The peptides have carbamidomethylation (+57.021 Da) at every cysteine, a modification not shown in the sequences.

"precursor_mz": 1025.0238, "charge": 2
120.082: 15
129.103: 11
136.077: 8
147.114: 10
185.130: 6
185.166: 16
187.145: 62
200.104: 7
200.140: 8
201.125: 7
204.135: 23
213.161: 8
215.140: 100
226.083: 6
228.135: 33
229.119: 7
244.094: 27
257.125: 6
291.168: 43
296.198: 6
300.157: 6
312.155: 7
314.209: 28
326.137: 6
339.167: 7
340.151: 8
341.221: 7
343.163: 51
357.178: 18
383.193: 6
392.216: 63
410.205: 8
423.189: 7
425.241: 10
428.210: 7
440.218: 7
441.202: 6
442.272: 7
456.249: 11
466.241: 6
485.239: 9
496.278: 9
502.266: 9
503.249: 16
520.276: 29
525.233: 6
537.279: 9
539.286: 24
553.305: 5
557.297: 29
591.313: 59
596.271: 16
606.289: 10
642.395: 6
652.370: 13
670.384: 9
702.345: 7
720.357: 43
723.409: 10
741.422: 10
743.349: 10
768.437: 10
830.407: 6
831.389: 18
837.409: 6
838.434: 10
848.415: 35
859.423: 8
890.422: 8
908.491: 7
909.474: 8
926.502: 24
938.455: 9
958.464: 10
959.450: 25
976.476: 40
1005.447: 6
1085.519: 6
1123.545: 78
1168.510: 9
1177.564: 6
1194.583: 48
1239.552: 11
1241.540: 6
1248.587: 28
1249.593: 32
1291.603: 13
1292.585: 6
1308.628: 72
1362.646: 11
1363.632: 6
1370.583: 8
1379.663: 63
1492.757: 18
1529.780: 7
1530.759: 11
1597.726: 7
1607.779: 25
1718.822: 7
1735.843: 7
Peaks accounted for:
F immonium: 120.082
y1-H2O: 129.103
y1: 147.114
internal LA: 185.130
internal LV-CO: 185.166
a2: 187.145
internal AQ: 200.104
internal VQ-CO: 200.140
internal DL-CO: 201.125
y2: 204.135
internal LV: 213.161
b2: 215.140
internal VQ: 228.135
internal DL: 229.119
internal QD: 244.094
internal QQ: 257.125
y3: 291.168
b3-H2O: 296.198
internal DLA: 300.157
b3: 314.209
internal LVQ: 341.221
internal VQD: 343.163
internal QDL: 357.178
y4: 392.216
b4-NH3: 425.241
b4: 442.272
internal LVQD: 456.249
y5-H2O: 502.266
y5-NH3: 503.249
y5: 520.276
b5-H2O: 539.286
b5: 557.297
y6: 591.313
b6-H2O: 652.370
b6: 670.384
y7-H2O: 702.345
y7: 720.357
b7-H2O: 723.409
b7: 741.422
y8-H2O: 830.407
y8-NH3: 831.389
b8-NH3: 838.434
y8: 848.415
y16-H2O++: 859.423
b9-H2O: 908.491
b9-NH3: 909.474
b9: 926.502
y9-H2O: 958.464
y9-NH3: 959.450
y9: 976.476
y10: 1123.545
y11-NH3: 1177.564
y11: 1194.583
y12-NH3: 1291.603
y12: 1308.628
y13-NH3: 1362.646
y13: 1379.663
y14: 1492.757
b14: 1529.780
y15: 1607.779
y16-NH3: 1718.822
y16: 1735.843
Putative peptide: TLVQDLANAFQQEAQTSGK
Estimated probability: 0.99
Lower-ranked matches: none found
Mods: none
Chemical formula: C87H141N25O32
Precursor mass error: +7.6 ppm
Explained intensity: 81%
Backbone bonds with an ion: 17 of 18
Organism: Homo sapiens
Residues the ladder does not order: T1-L2

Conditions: Organism(s): Homo sapiens. Fragmentation by HCD.